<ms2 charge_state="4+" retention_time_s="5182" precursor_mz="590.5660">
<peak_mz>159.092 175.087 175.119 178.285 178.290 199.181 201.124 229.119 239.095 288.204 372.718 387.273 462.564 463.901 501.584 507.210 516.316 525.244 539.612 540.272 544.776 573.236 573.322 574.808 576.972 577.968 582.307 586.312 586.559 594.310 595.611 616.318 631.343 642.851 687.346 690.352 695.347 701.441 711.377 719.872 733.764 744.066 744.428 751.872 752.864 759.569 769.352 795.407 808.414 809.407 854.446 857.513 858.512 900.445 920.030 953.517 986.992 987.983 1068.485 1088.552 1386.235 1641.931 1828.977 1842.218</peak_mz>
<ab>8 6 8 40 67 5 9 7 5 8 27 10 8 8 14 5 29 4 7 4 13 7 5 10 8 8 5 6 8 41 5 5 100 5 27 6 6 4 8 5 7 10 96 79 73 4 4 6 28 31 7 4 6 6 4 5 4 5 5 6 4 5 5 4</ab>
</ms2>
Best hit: no reliable match

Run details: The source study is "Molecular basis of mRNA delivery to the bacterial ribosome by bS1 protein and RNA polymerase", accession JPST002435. Derived from Escherichia coli. Sample details: fraction: peptide SEC fraction 8. Protein cleavage by trypsin. Instrument and fragmentation method: Orbitrap Fusion Lumos, HCD.